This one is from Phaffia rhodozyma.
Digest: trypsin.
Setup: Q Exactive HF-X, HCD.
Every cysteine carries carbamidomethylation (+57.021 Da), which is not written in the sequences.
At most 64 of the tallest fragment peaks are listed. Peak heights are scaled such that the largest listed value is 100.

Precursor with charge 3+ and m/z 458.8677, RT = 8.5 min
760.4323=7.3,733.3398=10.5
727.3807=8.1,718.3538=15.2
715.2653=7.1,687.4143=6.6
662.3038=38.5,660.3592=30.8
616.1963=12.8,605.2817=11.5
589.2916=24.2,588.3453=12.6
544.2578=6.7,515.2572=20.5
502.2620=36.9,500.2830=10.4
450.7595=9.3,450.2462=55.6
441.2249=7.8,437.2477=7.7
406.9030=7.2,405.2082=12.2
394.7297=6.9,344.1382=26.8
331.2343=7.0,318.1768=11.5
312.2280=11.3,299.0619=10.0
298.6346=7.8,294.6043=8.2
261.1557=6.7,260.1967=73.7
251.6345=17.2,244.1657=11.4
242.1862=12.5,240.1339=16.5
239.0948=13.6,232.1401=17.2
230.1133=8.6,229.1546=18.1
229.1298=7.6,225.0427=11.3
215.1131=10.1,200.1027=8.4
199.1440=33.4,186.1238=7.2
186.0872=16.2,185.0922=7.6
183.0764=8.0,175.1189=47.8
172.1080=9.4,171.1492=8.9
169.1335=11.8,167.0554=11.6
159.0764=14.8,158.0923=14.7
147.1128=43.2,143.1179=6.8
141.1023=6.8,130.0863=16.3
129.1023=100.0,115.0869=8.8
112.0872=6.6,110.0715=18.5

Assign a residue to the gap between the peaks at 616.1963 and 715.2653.
With a residue mass of 99.0684, valine (V) matches the gap of 99.0690.

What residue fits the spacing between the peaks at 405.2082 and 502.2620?
The match is proline (P): gap 97.0538, residue mass 97.0528.

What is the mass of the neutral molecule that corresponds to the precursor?
The expression (m/z − 1.00728) × 3 evaluates to 1373.581 Da.

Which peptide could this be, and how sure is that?
SAHCCVASPSGGGK (confidence 99%)

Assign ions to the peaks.
  147.1128 y1 +K
  261.1557 y3 +GG
  318.1768 y4 +G
  405.2082 y5 +S
  502.2620 y6 +P
  251.6345 y6++
  589.2916 y7 +S
  159.0764 b2 +SA
  616.1963 b5 +HCC
  715.2653 b6 +V
  129.1023 y1-H2O
  130.0863 y1-NH3
  186.1238 y2-H2O
  110.0715 imm. H
Another precursor seems to contribute: GGAAGGGMAGGR [z=2] - y1 175.1189, b3 186.0872, y2 232.1401, y7 605.2817, y8 662.3038, y9 733.3398